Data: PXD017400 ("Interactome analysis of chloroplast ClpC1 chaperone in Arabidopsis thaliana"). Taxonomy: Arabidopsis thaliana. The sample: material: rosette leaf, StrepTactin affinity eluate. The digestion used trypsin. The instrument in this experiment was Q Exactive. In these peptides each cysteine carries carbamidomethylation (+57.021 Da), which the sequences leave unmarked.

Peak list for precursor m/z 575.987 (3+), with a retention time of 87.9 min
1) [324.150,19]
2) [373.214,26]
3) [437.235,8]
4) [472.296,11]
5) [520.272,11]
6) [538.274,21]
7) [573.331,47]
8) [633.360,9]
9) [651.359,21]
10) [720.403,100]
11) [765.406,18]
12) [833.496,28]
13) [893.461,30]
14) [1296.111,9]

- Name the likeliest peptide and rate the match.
  HWITINQLFTVPTR, probability 99%

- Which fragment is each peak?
  324.150 is b2 | 373.214 is y3 | 437.235 is b3 | 472.296 is y4 | 520.272 is b4-H2O | 538.274 is b4 | 573.331 is y5 | 633.360 is b5-H2O | 651.359 is b5 | 720.403 is y6 | 765.406 is b6 | 833.496 is y7 | 893.461 is b7

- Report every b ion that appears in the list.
  b2, b3, b4, b5, b6 and b7.

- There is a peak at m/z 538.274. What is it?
  The signal at m/z 538.274 corresponds to b4, namely the first 4 residues (HWIT), charge 1+.

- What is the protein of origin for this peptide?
  Myrosinase 2 (TGG2, Q9C5C2), residues 211 to 224; the same sequence is also encoded elsewhere (other genes: 4).